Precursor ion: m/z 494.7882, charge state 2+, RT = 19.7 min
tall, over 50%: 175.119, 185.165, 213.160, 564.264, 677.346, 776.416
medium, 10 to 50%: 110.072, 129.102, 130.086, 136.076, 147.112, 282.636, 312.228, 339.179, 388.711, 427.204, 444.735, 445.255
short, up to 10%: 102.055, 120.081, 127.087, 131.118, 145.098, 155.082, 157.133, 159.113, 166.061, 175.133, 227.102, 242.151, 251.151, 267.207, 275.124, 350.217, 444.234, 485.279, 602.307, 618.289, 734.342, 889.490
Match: VLVIHHDR
Estimated confidence: confident
Mods: none; Monoisotopic mass: 987.5614 Da; Mass error: +0.5 ppm; Explained intensity: 79%; Protein's organism: Homo sapiens; Neutral mass: 987.562 Da; Order taken from the database: none
Assigned peaks: 110.072 -> immonium H, 175.119 -> y1+, 185.165 -> a2+, 213.160 -> b2+, 251.151 -> int(IH), 275.124 -> int(HH), 282.636 -> y4++, 312.228 -> b3+, 339.179 -> y5++, 350.217 -> b6++, 388.711 -> y6++, 427.204 -> y3+, 445.255 -> y7++, 564.264 -> y4+, 677.346 -> y5+, 776.416 -> y6+

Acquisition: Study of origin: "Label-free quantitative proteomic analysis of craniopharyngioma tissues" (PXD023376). Material from Homo sapiens was analysed. Conditions of this sample: material: tumor tissue; clinical group: adamantinomatous craniopharyngioma. The peptides come from proteins digested with trypsin. Instrument = Q Exactive Plus; fragmentation = HCD.